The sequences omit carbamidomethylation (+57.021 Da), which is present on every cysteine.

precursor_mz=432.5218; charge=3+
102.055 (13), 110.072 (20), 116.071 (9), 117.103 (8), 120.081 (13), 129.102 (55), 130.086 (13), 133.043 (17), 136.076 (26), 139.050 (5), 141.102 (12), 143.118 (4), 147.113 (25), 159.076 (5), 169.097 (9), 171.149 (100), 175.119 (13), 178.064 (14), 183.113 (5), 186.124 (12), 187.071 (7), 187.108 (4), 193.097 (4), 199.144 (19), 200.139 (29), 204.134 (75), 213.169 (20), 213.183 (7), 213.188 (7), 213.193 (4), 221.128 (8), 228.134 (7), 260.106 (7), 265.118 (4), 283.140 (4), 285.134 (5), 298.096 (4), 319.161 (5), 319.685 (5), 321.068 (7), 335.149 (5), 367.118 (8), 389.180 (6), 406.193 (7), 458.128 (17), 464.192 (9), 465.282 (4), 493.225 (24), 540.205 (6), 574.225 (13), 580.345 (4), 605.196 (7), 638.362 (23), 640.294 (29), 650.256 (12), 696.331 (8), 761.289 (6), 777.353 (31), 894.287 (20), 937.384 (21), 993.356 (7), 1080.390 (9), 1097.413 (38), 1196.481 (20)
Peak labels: y(1) at 147.11, y(2) at 204.13, y(3) at 319.16, y(4) at 406.19, y(5) at 493.23, y(6) at 640.29, y(7) at 777.35, y(7)^2+ at 389.18, y(8) at 937.38, y(9) at 1097.41, y(10) at 1196.48, b(2) at 199.14, y(1)-H2O at 129.10, y(1)-NH3 at 130.09, y(2)-H2O at 186.12, y(2)-NH3 at 187.11, y(9)-NH3 at 1080.39, y(9)-H2O^2+ at 540.21, a(2) at 171.15, internal VC at 260.11, internal HF at 285.13, internal CH at 298.10, internal CC at 321.07, internal CCH at 458.13, internal CCHF at 605.20, imm H at 110.07, imm F at 120.08, imm C(cam) at 133.04
Candidates:
1) VVCCHFSSDGK - 0.99
Elemental formula: C53H82N16O18S2; Precursor error: +0.1 ppm; Matched intensity: 63%; Neutral mass: 1294.544 Da

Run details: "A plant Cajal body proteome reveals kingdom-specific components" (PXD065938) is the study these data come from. Origin (species): Nicotiana benthamiana. Formaldehyde-fixed leaves; FANS then FAPS of CoilinA-GFP particles, ultracentrifugation; or TurboID biotin labelling with streptavidin enrichment. SDS-PAGE in-gel digestion, C18 StageTips; nanoLC-MS/MS on Exploris 480 (top20 HCD) or Q Exactive HF (top7). Recorded for this sample: material: leaf; extract: streptavidin-enriched biotinylated proteins; treatment: biotin labelling; method: Q Exactive HF, top7; pooled peak list. Cleaved with trypsin. The peak lists were processed by MaxQuant, which moves fragments of known charge to their 1+ m/z.